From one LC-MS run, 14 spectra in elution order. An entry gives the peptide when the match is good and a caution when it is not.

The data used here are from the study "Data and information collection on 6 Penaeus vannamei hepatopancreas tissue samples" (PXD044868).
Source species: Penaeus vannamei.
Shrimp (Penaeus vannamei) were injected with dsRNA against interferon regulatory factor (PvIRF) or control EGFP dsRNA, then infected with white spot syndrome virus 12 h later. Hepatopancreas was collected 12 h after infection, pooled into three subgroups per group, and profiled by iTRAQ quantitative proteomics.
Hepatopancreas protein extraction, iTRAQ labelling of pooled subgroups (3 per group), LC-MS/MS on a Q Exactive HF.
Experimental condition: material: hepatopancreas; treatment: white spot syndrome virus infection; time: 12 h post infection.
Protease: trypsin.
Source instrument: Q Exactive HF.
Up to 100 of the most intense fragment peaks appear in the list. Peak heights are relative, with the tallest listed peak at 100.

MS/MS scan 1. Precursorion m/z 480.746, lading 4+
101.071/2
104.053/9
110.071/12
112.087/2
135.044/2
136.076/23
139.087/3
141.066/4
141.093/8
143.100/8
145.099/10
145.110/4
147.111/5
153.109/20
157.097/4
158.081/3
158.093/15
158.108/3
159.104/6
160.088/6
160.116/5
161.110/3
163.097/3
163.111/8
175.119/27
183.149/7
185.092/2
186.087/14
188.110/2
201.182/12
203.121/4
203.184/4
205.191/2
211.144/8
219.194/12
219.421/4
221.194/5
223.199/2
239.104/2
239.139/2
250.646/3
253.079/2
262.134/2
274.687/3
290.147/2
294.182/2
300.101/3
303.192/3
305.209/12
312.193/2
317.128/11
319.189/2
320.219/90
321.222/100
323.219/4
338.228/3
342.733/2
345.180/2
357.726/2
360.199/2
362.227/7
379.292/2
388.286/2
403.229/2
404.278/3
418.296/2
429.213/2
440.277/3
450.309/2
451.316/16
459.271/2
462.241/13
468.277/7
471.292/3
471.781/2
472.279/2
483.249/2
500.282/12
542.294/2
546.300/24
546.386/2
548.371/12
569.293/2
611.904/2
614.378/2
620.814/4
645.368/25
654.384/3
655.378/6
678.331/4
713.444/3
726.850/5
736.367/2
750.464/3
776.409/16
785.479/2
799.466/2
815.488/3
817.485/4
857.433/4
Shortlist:
1. [iTRAQ8plex]-YPDNRP[Oxidation]HGYPLDR, about even
Neutral mass: 1918.955 Da
Fragment ions: 110.071 = Imm-H, 112.087 = Imm-R-NH3, 136.076 = Imm-Y, 158.093 = y1-NH3, 175.119 = y1, 250.646 = y4^2, 290.147 = y2, 403.229 = y3, 429.213 = y7^2, 440.277 = a1, 468.277 = b1, 483.249 = y4-NH3, 500.282 = y4, 620.814 = y10^2, 678.331 = y11^2, 726.850 = y12^2, 857.433 = y7

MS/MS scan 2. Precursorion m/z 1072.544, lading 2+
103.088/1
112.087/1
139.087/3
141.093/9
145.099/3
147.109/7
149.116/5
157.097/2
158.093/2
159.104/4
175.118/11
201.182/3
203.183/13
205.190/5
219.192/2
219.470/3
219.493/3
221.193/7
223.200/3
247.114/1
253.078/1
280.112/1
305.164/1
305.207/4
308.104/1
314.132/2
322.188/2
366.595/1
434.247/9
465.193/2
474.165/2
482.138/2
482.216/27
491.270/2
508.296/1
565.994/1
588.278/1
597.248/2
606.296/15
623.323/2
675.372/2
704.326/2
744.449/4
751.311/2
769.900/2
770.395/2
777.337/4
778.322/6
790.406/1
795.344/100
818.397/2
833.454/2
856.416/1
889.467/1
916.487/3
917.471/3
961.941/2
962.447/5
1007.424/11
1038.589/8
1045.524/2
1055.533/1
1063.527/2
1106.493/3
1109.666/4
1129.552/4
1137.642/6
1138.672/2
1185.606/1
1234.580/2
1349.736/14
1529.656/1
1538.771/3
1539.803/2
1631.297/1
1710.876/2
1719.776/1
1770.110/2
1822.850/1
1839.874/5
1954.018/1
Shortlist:
1. [iTRAQ8plex]-EGDK[iTRAQ8plex]VPDPTN[Deamidated]C[Carbamidomethyl]FR, almost certain
Calculated mass: 2143.0829 Da
Matched intensity: 62%
Neutral mass: 2143.073 Da
Fragment ions: 112.087 = Imm-R-NH3, 158.093 = y1-NH3, 175.118 = y1, 280.112 = int C[Carbamidomethyl]F-CO, 305.164 = y2-NH3, 308.104 = int C[Carbamidomethyl]F, 314.132 = int DPT, 322.188 = y2, 434.247 = b1, 465.193 = y3-NH3, 474.165 = int PTN[Deamidated]C[Carbamidomethyl], 482.216 = y3, 491.270 = b2, 597.248 = y4, 606.296 = b3, 675.372 = b7^2, 744.449 = int DK[iTRAQ8plex]VP, 769.900 = y10^2, 770.395 = y10^2+i, 777.337 = y6-H2O, 778.322 = y6-NH3, 795.344 = y6, 818.397 = y11-H2O^2, 1007.424 = y8, 1038.589 = b4, 1063.527 = p-H2O^2, 1106.493 = y9, 1349.736 = b7, 1538.771 = y10, 1710.876 = y12

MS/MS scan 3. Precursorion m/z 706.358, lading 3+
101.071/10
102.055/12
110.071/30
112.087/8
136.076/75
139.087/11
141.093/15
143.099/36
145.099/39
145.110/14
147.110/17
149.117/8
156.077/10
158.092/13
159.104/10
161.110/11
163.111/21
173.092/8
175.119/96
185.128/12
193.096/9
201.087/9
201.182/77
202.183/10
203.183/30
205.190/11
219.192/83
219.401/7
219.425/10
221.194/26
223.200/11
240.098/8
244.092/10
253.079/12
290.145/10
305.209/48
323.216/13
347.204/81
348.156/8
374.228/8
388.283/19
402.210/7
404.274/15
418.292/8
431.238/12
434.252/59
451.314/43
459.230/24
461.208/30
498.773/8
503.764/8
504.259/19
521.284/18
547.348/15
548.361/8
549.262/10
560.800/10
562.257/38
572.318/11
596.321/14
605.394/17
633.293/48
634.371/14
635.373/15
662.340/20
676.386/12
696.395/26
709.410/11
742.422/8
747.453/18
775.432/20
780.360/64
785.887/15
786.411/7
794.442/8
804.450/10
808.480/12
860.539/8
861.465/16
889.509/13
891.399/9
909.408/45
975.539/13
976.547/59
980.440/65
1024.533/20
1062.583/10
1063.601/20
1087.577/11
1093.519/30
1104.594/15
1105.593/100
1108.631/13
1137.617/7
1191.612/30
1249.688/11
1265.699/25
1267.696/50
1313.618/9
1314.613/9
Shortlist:
1. K[iTRAQ8plex]NEQGYLAEFATGNDR, almost certain
Calculated mass: 2116.0492 Da
Matched intensity: 35%
Species: Penaeus vannamei
Neutral mass: 2116.052 Da
Fragment ions: 101.071 = Imm-Q, 102.055 = Imm-E, 112.087 = Imm-R-NH3, 136.076 = Imm-Y, 158.092 = y1-NH3, 175.119 = y1, 290.145 = y2, 305.209 = whole tag, 348.156 = int AEF, 431.238 = b5^2, 461.208 = y4, 503.764 = b6-H2O^2, 504.259 = b6-NH3^2, 547.348 = b2, 560.800 = b7-NH3^2, 562.257 = y5, 596.321 = b8-NH3^2, 633.293 = y6, 676.386 = b3, 780.360 = y7, 804.450 = b4, 861.465 = b5, 891.399 = y8-H2O, 909.408 = y8, 980.440 = y9, 1024.533 = b6, 1093.519 = y10, 1137.617 = b7, 1313.618 = y12, 1314.613 = y12+i

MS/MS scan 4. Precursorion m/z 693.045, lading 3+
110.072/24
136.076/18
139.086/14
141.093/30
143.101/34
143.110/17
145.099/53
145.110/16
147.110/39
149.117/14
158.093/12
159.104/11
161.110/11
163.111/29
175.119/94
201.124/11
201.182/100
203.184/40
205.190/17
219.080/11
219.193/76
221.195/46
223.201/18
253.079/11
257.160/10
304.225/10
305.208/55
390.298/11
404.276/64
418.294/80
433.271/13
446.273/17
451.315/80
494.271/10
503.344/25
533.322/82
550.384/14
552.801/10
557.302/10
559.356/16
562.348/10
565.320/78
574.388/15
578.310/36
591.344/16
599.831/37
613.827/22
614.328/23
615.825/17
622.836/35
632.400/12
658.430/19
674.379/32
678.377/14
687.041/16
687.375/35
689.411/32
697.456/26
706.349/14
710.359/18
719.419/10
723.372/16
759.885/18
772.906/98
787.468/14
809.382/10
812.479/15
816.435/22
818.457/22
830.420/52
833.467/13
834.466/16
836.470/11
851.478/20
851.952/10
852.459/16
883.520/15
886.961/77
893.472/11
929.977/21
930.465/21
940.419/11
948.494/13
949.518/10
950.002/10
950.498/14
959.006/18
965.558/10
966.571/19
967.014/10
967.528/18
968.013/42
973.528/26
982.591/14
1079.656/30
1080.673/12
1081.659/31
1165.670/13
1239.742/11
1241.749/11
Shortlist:
1. [iTRAQ8plex]-IDVSNN[Deamidated]RGEEVLATVR, almost certain
Calculated mass: 2076.1118 Da
Matched intensity: 35%
Neutral mass: 2076.113 Da
Fragment ions: 158.093 = y1-NH3, 175.119 = y1, 257.160 = y2-NH3, 390.298 = a1, 418.294 = b1, 446.273 = y4, 533.322 = b2, 552.801 = b7^2, 559.356 = y5, 565.320 = y10^2, 613.827 = y11-H2O^2, 614.328 = y11-NH3^2, 622.836 = y11^2, 632.400 = b3, 658.430 = y6, 687.041 = p-H2O^3, 687.375 = p-NH3^3, 710.359 = b10^2, 719.419 = b4, 723.372 = y13^2, 759.885 = b11^2, 772.906 = y14^2, 787.468 = y7, 816.435 = b12^2, 830.420 = y15^2, 833.467 = b5, 851.952 = b13^2, 852.459 = b13^2+i, 893.472 = b14-H2O^2, 948.494 = b6, 973.528 = y9

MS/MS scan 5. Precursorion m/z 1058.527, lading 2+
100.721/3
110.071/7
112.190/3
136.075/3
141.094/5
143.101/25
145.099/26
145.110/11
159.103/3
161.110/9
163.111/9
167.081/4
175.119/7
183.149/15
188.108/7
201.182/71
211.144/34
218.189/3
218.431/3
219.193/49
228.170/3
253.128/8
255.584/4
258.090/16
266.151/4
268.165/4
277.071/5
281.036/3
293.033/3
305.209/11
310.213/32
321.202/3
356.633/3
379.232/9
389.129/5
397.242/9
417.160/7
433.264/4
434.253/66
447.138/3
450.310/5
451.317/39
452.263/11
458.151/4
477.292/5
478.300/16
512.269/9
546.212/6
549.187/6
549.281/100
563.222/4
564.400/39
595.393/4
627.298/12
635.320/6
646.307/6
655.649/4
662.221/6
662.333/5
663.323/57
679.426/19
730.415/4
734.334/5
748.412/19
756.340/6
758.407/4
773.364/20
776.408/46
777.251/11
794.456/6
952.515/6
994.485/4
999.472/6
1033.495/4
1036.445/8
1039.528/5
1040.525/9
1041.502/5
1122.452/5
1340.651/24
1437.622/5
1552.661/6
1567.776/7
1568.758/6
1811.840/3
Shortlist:
1. [iTRAQ8plex]-EN[Deamidated]NIPC[Carbamidomethyl]MSADDLK[iTRAQ8plex], almost certain
Calculated mass: 2115.0438 Da
Matched intensity: 49%
Species: Penaeus vannamei
Neutral mass: 2115.039 Da
Fragment ions: 183.149 = int IP-CO, 211.144 = int IP, 258.090 = int PC[Carbamidomethyl], 389.129 = int PC[Carbamidomethyl]M, 434.253 = b1, 451.317 = y1, 549.281 = b2, 564.400 = y2, 635.320 = a3, 646.307 = b3-NH3, 662.221 = int PC[Carbamidomethyl]MSAD, 663.323 = b3, 679.426 = y3, 748.412 = a4, 758.407 = b4-H2O, 776.408 = b4, 794.456 = y4, 952.515 = y6, 1033.495 = b6, 1340.651 = y9, 1437.622 = b10, 1552.661 = b11, 1567.776 = y11

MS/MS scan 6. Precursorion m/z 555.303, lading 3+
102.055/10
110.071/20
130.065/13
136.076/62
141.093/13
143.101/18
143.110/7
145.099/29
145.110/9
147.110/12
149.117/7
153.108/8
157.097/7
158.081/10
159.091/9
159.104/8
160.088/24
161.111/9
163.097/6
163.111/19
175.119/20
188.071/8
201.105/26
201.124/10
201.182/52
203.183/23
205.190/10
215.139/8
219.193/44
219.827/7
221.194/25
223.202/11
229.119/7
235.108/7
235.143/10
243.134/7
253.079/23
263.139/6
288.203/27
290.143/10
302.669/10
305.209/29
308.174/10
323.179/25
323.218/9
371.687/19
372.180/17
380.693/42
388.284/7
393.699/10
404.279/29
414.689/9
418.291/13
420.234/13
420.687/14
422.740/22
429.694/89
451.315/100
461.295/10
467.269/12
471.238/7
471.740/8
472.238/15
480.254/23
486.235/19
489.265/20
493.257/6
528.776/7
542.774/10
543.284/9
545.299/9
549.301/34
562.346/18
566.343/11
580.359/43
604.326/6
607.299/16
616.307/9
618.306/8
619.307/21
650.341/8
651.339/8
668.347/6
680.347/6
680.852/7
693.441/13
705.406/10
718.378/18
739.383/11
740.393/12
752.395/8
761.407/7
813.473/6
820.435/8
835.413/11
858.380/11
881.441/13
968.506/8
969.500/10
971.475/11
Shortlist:
1. [iTRAQ8plex]-VSVDDLIEK[iTRAQ8plex] with a calcium ion in place of two protons (+37.947 Da) (unlocalised), highly likely
Species: Penaeus vannamei
Neutral mass: 1662.887 Da
Fragment ions: 102.055 = Imm-E, 305.209 = whole tag, 404.279 = b1, 451.315 = y1, 471.740 = y5-NH3^2, 480.254 = y5^2, 549.301 = p-H2O^3, 562.346 = y2-H2O, 580.359 = y2, 693.441 = y3, 705.406 = b4, 858.380 = b5

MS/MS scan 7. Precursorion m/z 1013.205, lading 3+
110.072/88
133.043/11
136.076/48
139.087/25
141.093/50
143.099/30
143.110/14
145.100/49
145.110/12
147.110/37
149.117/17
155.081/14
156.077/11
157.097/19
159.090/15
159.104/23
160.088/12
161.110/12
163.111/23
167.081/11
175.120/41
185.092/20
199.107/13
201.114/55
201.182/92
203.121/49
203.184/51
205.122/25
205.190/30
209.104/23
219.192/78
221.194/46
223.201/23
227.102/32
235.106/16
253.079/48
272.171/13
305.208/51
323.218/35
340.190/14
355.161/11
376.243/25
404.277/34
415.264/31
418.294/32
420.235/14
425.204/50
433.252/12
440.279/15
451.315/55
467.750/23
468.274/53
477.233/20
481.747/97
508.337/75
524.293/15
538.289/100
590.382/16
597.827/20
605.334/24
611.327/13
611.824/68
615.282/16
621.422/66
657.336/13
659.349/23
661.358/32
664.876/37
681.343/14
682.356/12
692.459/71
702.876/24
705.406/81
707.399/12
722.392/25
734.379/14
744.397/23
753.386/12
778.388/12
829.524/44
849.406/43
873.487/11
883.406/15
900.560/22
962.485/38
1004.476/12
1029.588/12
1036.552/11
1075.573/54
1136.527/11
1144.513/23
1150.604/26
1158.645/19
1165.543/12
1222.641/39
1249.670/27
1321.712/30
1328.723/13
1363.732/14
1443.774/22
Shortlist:
1. [iTRAQ8plex]-YHEDLLFVTTAN[Deamidated]GIEEAHALGK[iTRAQ8plex], highly likely
Calculated mass: 3036.6018 Da
Matched intensity: 44%
Species: Penaeus vannamei
Neutral mass: 3036.593 Da
Fragment ions: 110.072 = Imm-H, 136.076 = Imm-Y, 209.104 = int AH, 415.264 = y5^2, 425.204 = b4^2, 440.279 = a1, 451.315 = y1, 468.274 = b1, 481.747 = b5^2, 508.337 = y2, 538.289 = b6^2, 605.334 = b2, 611.824 = b7^2, 621.422 = y3, 661.358 = b8^2, 664.876 = y10^2, 692.459 = y4, 702.876 = b9-H2O^2, 722.392 = y11^2, 734.379 = b3, 753.386 = b10-H2O^2, 829.524 = y5, 849.406 = b4, 900.560 = y6, 962.485 = b5, 1029.588 = y7, 1075.573 = b6, 1158.645 = y8, 1222.641 = b7, 1321.712 = b8, 1328.723 = y10, 1443.774 = y11

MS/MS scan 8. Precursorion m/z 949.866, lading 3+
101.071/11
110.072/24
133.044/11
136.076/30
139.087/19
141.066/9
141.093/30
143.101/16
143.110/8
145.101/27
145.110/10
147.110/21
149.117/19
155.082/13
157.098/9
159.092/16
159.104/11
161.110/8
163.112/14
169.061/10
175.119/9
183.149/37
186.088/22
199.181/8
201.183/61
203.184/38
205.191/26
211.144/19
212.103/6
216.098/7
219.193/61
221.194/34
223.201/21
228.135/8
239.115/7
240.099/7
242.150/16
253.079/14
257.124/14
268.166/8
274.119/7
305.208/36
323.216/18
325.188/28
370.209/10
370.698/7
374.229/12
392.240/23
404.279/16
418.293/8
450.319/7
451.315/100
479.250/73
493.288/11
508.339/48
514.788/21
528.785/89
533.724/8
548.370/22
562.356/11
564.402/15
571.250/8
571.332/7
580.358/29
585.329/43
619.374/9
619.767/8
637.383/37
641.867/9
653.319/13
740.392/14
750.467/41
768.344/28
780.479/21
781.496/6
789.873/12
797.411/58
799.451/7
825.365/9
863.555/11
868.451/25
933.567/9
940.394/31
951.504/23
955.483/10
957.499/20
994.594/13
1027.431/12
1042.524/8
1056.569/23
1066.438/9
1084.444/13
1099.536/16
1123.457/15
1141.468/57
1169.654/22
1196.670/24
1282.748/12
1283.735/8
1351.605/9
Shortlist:
1. [iTRAQ8plex]-VHEATDVIIQQIN[Deamidated]STISELK[iTRAQ8plex], more likely than not
Neutral mass: 2846.576 Da
Fragment ions: 101.071 = Imm-Q, 110.072 = Imm-H, 370.209 = int IQQ, 404.279 = b1, 451.315 = y1, 479.250 = b6^2, 528.785 = b7^2, 564.402 = y2, 585.329 = b8^2, 641.867 = b9^2, 780.479 = y4, 957.499 = b6, 994.594 = y6, 1056.569 = b7, 1169.654 = b8, 1196.670 = y8, 1282.748 = b9

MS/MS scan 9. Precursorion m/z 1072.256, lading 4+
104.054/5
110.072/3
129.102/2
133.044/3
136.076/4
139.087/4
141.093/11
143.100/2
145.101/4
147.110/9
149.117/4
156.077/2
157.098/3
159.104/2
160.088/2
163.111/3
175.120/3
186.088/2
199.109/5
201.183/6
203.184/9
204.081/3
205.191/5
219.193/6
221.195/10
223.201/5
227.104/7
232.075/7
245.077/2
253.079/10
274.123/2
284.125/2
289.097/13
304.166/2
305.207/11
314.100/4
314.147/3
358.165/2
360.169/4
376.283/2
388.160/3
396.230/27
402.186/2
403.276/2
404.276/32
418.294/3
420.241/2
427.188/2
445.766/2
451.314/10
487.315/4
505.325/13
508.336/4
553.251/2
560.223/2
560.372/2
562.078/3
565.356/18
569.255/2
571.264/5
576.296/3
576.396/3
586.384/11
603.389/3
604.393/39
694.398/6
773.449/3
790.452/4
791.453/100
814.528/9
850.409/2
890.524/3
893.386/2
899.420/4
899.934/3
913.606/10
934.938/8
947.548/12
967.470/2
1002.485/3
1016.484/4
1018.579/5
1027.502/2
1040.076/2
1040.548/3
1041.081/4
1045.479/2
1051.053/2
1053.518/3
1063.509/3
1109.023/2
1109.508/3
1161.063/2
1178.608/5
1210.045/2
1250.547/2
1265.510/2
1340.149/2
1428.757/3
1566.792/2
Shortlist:
1. [iTRAQ8plex]-VSVPIVSDDEC[Carbamidomethyl]RDAYGQSDIEDSMIC[Carbamidomethyl]AGVPEGGK[iTRAQ8plex] + a sodium ion in place of a proton (+21.982 Da) (site open), about even
Neutral mass: 4284.995 Da
Fragment ions: 104.054 = Imm-M, 129.102 = int GV-CO, 133.044 = Imm-C(cam), 136.076 = Imm-Y, 157.098 = int GV, 186.088 = int GQ, 204.081 = int C[Carbamidomethyl]A-CO, 232.075 = int C[Carbamidomethyl]A, 245.077 = int DE, 274.123 = int IC[Carbamidomethyl], 284.125 = int PEG, 289.097 = int C[Carbamidomethyl]AG, 376.283 = a1, 388.160 = int C[Carbamidomethyl]AGV, 396.230 = y5^2, 404.276 = b1, 445.766 = y6^2, 451.314 = y1, 508.336 = y2, 565.356 = y3, 694.398 = y4, 773.449 = y5-H2O, 791.453 = y5, 890.524 = y6, 899.934 = b13^2, 947.548 = y7, 1018.579 = y8, 1045.479 = b16^2, 1109.508 = b17^2, 1178.608 = y9

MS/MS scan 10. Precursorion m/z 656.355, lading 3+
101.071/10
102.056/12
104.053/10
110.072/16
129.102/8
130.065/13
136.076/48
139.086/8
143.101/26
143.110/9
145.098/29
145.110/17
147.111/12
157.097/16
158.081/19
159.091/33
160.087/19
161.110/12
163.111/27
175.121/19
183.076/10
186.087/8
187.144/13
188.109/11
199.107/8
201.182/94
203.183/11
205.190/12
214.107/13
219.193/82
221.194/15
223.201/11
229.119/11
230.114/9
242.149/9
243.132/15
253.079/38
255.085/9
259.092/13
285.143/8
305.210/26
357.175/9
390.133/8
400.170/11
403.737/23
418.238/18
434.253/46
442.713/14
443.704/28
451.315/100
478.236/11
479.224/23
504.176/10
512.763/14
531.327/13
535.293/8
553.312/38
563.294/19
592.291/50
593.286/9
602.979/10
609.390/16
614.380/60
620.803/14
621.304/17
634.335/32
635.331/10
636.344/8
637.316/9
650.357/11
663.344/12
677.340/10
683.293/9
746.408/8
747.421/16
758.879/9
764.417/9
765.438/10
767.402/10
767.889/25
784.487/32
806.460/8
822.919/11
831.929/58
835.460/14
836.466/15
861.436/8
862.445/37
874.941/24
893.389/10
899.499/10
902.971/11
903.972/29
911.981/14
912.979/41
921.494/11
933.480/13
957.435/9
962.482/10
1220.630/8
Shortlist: not identified
Neutral mass: 1966.043 Da

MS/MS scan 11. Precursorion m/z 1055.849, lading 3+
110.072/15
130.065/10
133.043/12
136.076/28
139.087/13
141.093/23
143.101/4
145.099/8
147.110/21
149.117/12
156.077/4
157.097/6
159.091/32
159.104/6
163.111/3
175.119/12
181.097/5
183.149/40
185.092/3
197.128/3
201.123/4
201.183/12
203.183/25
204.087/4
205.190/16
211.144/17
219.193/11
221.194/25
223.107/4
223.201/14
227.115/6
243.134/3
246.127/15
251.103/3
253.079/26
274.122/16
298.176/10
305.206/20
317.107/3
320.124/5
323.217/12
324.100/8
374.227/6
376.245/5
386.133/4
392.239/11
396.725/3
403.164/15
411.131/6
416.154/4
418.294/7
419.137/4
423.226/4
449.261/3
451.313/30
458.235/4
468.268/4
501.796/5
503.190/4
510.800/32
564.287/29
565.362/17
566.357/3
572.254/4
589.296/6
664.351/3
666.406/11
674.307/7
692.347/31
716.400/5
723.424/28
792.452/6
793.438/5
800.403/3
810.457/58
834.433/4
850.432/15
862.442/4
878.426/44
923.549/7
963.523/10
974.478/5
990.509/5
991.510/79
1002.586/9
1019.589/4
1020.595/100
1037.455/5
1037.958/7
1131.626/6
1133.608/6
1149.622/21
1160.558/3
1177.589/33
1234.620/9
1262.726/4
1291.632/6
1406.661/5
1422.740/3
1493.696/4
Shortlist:
1. [iTRAQ8plex]-SGDQWLWGGN[Deamidated]SSYC[Carbamidomethyl]LEPISGTNK[iTRAQ8plex], almost certain
Calculated mass: 3164.5334 Da
Matched intensity: 66%
Species: Penaeus vannamei
Neutral mass: 3164.525 Da
Fragment ions: 133.043 = Imm-C(cam), 136.076 = Imm-Y, 159.091 = Imm-W, 183.149 = int PI-CO, 201.123 = int IS, 211.144 = int PI, 223.107 = int SY-CO, 243.134 = int LE, 246.127 = int C[Carbamidomethyl]L-CO, 251.103 = int SY, 274.122 = int C[Carbamidomethyl]L, 298.176 = int PIS, 317.107 = int GGN[Deamidated]S, 324.100 = int YC[Carbamidomethyl], 392.239 = b1, 396.725 = y5-H2O^2, 403.164 = int C[Carbamidomethyl]LE, 411.131 = int SYC[Carbamidomethyl], 416.154 = int WGGN[Deamidated], 449.261 = b2, 451.313 = y1, 501.796 = y7-H2O^2, 510.800 = y7^2, 564.287 = b3, 565.362 = y2, 664.351 = a4, 666.406 = y3, 692.347 = b4, 723.424 = y4, 792.452 = y5-H2O, 793.438 = y5-NH3, 810.457 = y5, 850.432 = a5, 878.426 = b5, 923.549 = y6, 974.478 = b6-NH3, 991.510 = b6, 1002.586 = y7-H2O, 1020.595 = y7, 1131.626 = y8-H2O, 1149.622 = y8, 1160.558 = b7-NH3, 1177.589 = b7, 1234.620 = b8, 1262.726 = y9, 1291.632 = b9, 1406.661 = b10, 1422.740 = y10, 1493.696 = b11

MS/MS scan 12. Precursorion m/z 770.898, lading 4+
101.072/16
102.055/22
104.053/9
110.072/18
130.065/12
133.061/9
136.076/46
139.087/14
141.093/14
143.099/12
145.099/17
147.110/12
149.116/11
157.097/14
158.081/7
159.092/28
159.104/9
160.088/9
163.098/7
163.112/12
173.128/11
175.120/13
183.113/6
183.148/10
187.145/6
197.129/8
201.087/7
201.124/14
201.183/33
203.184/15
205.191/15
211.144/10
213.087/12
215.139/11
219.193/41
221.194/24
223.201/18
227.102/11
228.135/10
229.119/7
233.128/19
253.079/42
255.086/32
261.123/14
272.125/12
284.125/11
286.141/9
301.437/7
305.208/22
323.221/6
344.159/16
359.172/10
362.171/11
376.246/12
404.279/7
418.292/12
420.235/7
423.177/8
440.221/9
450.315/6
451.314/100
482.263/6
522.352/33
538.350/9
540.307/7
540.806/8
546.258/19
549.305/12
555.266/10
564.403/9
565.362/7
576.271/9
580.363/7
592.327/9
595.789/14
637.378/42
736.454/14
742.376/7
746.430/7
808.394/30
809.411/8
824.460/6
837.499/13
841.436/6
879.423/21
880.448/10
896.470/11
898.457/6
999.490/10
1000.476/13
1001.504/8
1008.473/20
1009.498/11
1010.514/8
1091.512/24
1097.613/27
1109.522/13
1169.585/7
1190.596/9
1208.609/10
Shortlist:
1. [iTRAQ8plex]-ASESEAETVQFTIN[Deamidated]GLPYTVDAK[iTRAQ8plex] picked at isotope +1, about even
2. [iTRAQ8plex]-ASESEAETVQ[Deamidated]FTIN[Deamidated]GLPYTVDAK[iTRAQ8plex], less likely
The 1 Da shift has two readings: isotope or deamidation.
Species: Penaeus vannamei
Neutral mass: 3079.563 Da (M+1 peak)
Fragment ions (first sequence): 101.072 = Imm-Q, 102.055 = Imm-E, 136.076 = Imm-Y, 305.208 = whole tag, 344.159 = int PYT-H2O, 362.171 = int PYT, 376.246 = b1, 451.314 = y1, 522.352 = y2, 540.307 = y7-H2O^2, 540.806 = y7-NH3^2, 549.305 = y7^2, 592.327 = b3, 637.378 = y3, 736.454 = y4, 808.394 = b5, 837.499 = y5, 879.423 = b6, 1008.473 = b7, 1091.512 = b8-H2O, 1097.613 = y7, 1109.522 = b8, 1190.596 = b9-H2O, 1208.609 = b9

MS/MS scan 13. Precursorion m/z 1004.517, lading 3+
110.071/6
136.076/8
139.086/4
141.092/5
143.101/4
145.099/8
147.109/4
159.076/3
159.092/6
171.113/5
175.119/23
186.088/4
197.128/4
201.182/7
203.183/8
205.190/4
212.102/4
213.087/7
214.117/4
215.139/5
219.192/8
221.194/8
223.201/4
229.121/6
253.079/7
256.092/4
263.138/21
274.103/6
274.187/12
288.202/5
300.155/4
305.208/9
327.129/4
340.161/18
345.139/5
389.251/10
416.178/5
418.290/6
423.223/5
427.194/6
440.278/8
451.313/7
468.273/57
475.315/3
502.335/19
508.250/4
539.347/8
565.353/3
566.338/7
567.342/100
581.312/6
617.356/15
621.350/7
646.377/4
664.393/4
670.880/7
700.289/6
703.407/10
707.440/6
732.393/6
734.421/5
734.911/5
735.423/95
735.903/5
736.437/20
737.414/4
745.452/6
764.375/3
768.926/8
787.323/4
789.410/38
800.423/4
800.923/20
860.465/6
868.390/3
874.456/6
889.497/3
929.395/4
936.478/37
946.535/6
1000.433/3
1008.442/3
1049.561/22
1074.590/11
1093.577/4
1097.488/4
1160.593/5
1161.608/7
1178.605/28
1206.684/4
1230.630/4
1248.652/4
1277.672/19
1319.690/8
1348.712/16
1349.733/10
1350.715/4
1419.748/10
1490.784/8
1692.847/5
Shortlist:
1. [iTRAQ8plex]-YVPAPGGQSSANSAAAVEIFGN[Deamidated]DITLR picked at isotope +1, about even
2. [iTRAQ8plex]-YVPAPGGQSSAN[Deamidated]SAAAVEIFGN[Deamidated]DITLR, less likely
The 1 Da shift has two readings: isotope or deamidation.
Species: Penaeus vannamei
Neutral mass: 3010.529 Da (M+1 peak)
Fragment ions (first sequence): 136.076 = Imm-Y, 159.076 = int SA, 171.113 = int AV, 175.119 = y1, 186.088 = int GQ, 197.128 = int VP, 212.102 = int PGG, 214.117 = int AAA, 215.139 = int IT, 288.202 = y2, 300.155 = int AVE, 340.161 = int PGGQ, 389.251 = y3, 427.194 = int PGGQS, 440.278 = a1, 468.273 = b1, 502.335 = y4, 508.250 = int PAPGGQ, 539.347 = a2, 567.342 = b2, 617.356 = y5, 664.393 = b3, 732.393 = y6, 789.410 = y7, 936.478 = y8, 946.535 = b7, 1049.561 = y9, 1074.590 = b8, 1160.593 = y10-H2O, 1161.608 = b9, 1178.605 = y10, 1230.630 = b10-H2O, 1248.652 = b10, 1277.672 = y11, 1319.690 = b11, 1348.712 = y12, 1419.748 = y13, 1490.784 = y14

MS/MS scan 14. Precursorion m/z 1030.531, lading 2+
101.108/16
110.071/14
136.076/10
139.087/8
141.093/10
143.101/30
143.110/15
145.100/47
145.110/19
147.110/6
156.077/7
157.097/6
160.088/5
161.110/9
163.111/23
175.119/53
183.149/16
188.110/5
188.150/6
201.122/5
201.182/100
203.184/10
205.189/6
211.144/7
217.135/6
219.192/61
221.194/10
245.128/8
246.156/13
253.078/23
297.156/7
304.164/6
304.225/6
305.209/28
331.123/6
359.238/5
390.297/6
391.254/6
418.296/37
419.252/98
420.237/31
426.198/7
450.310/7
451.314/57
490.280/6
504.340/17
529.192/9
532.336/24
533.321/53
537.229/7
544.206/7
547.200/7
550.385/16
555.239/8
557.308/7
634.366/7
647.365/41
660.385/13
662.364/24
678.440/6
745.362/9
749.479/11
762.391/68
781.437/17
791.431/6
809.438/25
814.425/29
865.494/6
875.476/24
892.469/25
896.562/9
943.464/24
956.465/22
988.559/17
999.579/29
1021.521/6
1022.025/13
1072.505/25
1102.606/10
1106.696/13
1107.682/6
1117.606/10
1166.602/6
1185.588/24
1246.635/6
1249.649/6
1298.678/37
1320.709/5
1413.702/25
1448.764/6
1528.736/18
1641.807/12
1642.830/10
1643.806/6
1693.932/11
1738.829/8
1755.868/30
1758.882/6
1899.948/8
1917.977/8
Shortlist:
1. [iTRAQ8plex]-NIDDIIEEGD[Dehydrated]GIMIAR, highly likely
Calculated mass: 2059.0563 Da
Matched intensity: 36%
Neutral mass: 2059.047 Da
Fragment ions: 175.119 = y1, 246.156 = y2, 359.238 = y3, 391.254 = a1, 419.252 = b1, 490.280 = y4, 504.340 = a2, 532.336 = b2, 647.365 = b3, 660.385 = y6, 745.362 = b4-NH3, 762.391 = b4, 814.425 = y8, 875.476 = b5, 943.464 = y9, 988.559 = b6, 1021.521 = p-H2O^2, 1022.025 = p-NH3^2, 1072.505 = y10, 1117.606 = b7, 1185.588 = y11, 1246.635 = b8, 1298.678 = y12, 1413.702 = y13, 1528.736 = y14, 1641.807 = y15